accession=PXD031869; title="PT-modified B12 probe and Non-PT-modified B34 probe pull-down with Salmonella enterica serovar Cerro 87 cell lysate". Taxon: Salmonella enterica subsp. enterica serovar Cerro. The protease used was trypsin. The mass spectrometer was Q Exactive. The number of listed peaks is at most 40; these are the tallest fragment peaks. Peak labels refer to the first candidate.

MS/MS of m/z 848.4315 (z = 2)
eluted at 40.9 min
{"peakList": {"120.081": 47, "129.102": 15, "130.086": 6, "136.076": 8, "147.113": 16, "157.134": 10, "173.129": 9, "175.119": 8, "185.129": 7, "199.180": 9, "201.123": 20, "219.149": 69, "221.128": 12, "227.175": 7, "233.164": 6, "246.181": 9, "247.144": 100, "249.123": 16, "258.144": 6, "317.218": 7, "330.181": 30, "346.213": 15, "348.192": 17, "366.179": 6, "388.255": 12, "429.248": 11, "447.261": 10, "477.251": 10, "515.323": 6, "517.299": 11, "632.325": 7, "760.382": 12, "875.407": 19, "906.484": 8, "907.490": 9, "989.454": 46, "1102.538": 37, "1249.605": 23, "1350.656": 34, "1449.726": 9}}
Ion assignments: 247.14 b2, 219.15 a2, 120.08 immonium F, 989.45 y9, 1102.54 y10, 1350.66 y12, 330.18 internal FVT-H2O, 1249.61 y11, 201.12 internal VT, 875.41 y8, 348.19 internal FVT, 147.11 y1, 249.12 internal TF, 129.10 y1-H2O, 346.21 b3, 760.38 y7, 221.13 internal TF-CO, 388.26 y4, 517.30 y5, 429.25 b4-H2O, 447.26 b4, 1449.73 y13, 246.18 y2, 173.13 internal VT-CO, 317.22 y3, 632.33 y6, 130.09 y1-NH3
Best hit: VFVTFLNDQDEAAVK - high, 99%
Modified residues: none
Molecular formula: C77H118N18O25
Matched intensity: 86%
Cleavages seen: 13 of 14
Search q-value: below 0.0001
Residues the ladder does not order: V1-F2